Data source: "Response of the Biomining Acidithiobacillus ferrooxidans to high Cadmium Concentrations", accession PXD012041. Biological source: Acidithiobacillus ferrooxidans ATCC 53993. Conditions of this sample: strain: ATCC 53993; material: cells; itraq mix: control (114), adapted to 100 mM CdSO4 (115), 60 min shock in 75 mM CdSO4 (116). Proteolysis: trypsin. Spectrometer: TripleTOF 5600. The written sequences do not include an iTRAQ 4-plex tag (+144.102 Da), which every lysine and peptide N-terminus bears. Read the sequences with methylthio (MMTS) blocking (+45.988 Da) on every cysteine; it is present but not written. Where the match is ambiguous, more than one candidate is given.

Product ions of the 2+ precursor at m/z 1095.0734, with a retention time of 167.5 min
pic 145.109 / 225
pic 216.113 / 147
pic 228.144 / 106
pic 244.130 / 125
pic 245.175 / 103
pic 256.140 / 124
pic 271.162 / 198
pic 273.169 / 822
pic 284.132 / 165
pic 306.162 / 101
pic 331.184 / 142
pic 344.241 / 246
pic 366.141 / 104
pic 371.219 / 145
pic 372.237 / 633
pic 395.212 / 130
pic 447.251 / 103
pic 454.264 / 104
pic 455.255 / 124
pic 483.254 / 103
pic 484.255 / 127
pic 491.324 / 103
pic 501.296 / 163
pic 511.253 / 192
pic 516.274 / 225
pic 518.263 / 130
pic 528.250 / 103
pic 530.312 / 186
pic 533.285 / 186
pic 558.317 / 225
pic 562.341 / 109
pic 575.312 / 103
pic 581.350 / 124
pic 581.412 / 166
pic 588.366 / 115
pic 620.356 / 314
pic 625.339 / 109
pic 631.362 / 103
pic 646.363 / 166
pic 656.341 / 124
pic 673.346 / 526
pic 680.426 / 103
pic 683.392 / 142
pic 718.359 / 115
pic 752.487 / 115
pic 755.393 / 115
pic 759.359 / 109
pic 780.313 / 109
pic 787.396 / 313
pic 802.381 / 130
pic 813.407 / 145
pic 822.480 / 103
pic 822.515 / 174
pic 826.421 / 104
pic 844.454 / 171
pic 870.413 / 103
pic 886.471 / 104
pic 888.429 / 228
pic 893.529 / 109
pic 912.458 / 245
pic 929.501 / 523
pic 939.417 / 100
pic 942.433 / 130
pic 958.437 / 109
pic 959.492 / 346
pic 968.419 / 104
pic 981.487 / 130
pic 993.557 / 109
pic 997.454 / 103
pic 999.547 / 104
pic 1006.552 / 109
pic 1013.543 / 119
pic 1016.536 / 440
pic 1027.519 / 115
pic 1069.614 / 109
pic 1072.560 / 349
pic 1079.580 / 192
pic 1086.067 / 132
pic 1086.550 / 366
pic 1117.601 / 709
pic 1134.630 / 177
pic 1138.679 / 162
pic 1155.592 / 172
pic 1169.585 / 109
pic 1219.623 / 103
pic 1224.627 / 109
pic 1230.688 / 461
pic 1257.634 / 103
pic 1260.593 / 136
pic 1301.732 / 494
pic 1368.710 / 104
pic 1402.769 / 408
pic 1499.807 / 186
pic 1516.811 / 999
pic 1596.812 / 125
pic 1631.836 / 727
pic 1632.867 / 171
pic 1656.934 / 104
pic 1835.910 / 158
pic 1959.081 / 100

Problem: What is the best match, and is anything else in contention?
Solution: QVWDNTALTSPWLNLMR, very high

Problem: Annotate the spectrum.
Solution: 145.109 [tag ion], 245.175 [a1], 273.169 [b1], 306.162 [y2], 344.241 [a2], 372.237 [b2], 484.255 [int SPWL], 530.312 [a3], 533.285 [y4], 558.317 [b3], 646.363 [y5], 673.346 [b4], 755.393 [int PWLNLM], 787.396 [b5], 870.413 [b6-H2O], 888.429 [b6], 912.458 [y7-NH3], 929.501 [y7], 942.433 [b7-NH3], 1016.536 [y8], 1072.560 [b8], 1086.067 [p-H2O++], 1086.550 [p-NH3++], 1117.601 [y9], 1155.592 [b9-H2O], 1230.688 [y10], 1402.769 [y12], 1516.811 [y13], 1631.836 [y14]

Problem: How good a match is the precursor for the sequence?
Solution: The theoretical m/z is 1095.0683, which gives an error of +4.6 ppm.

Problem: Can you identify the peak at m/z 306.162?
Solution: The peak at m/z 306.162 is the ion y2, which here means the last 2 residues (MR), charge 1+.

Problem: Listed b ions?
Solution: b1, b2, b3, b4, b5, b6 and b8.

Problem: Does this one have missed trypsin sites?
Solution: No, none.